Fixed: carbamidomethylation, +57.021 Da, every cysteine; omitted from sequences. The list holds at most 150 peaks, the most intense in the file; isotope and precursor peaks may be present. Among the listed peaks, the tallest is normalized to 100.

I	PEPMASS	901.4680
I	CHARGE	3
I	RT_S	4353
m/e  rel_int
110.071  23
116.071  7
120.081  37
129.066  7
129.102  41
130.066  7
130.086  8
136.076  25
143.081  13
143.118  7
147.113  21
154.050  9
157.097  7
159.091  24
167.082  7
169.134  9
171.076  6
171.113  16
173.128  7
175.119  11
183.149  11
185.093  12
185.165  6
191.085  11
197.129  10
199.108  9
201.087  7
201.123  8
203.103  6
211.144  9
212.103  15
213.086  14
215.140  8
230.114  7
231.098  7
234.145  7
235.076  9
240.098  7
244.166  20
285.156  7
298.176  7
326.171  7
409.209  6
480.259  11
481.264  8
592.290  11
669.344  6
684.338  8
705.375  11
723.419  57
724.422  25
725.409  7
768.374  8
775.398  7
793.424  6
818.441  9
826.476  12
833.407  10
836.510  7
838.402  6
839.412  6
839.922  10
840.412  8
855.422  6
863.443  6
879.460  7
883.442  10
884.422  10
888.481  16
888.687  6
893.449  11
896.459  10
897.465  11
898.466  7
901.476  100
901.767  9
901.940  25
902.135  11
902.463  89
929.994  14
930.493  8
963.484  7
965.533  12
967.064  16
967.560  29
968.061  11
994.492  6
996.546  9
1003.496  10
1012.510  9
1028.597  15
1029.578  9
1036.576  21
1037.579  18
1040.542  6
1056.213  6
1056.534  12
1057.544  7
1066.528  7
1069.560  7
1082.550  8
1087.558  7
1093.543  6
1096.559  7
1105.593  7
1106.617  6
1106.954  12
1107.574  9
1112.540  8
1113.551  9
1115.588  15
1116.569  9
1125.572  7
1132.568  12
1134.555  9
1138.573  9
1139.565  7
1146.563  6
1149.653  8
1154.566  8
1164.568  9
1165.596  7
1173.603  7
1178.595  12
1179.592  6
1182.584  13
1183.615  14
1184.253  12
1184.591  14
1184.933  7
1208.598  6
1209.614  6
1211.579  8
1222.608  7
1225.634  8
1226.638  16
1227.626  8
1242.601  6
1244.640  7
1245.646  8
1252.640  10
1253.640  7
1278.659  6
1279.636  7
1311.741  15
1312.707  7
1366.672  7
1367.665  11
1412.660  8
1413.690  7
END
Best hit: STPPTRNEPTTPSWLAEIPPWVPK at M+1 [moderate, 65%]
Neutral mass: 2701.382 Da (M+1 peak)
Explained peaks: 129.102 = y1-H2O+; 130.086 = y1-NH3+; 147.113 = y1+; 159.091 = imm W; 171.076 = b2-H2O+; 244.166 = y2+; 723.419 = y6+; 724.422 = y6+ 13C; 768.374 = b14-NH3++; 833.407 = b15++; 836.510 = y7+; 883.442 = b8+; 965.533 = y8+; 1036.576 = y9+; 1037.579 = y9+ 13C; 1149.653 = y10+; 1164.568 = b11-H2O+; 1182.584 = b11+; 1279.636 = b12+; 1366.672 = b13+; 1367.665 = b13+ 13C

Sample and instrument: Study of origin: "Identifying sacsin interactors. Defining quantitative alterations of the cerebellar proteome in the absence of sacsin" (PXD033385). Species in the dataset: Homo sapiens and Mus musculus. Sample conditions: strain: C57BL/6; material: cerebellum; genotype: wild type; extract: whole tissue lysate (8 M urea); method: Orbitrap Exploris 480. The digesting enzyme was trypsin. Fragmentation mode: HCD.